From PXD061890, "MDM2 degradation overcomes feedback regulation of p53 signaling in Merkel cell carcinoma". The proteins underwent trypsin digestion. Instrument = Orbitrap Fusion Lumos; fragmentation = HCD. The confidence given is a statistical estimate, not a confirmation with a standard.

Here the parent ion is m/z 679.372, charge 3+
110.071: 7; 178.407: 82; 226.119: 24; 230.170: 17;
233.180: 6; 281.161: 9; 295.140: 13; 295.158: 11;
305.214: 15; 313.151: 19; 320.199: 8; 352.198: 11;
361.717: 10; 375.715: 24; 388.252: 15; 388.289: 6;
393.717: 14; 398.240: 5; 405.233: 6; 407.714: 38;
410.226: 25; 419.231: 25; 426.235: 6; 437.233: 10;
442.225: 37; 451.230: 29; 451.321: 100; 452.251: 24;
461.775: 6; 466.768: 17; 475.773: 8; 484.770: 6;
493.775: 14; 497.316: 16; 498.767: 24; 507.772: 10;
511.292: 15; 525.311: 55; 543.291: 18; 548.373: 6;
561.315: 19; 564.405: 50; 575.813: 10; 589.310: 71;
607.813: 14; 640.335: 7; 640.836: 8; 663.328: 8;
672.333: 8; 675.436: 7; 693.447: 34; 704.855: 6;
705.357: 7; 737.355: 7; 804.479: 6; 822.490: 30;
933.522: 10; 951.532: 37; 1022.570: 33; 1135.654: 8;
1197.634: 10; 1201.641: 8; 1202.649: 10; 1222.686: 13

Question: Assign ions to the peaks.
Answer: y1 at 451.321, y2 at 564.405, y3 at 693.447, y4 at 822.490, y5 at 951.532, y6 at 1022.570, y7 at 1135.654, y8 at 1222.686, b1 at 452.251, b2 at 589.310, b2++ at 295.158, b4++ at 407.714, b5++ at 451.230, b6++ at 507.772, b7++ at 543.291, b8++ at 607.813, b9++ at 672.333, y3-H2O at 675.436, y4-H2O at 804.479, y5-H2O at 933.522, b2-CH4SO at 525.311, b5-H2O++ at 442.225, b6-H2O++ at 498.767, b9-H2O++ at 663.328, a2 at 561.315, internal PQ at 226.119, internal PQS-H2O at 295.140, internal PQS at 313.151, internal PQSL at 426.235, H immonium at 110.071, whole tag at 305.214

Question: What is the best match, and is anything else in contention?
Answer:
#1 (tmtpro)-M(ox)HPQSLAEEEIK(tmtpro), almost certain, 99%

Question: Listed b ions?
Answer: b1, b2, b4, b5, b6, b7, b8 and b9.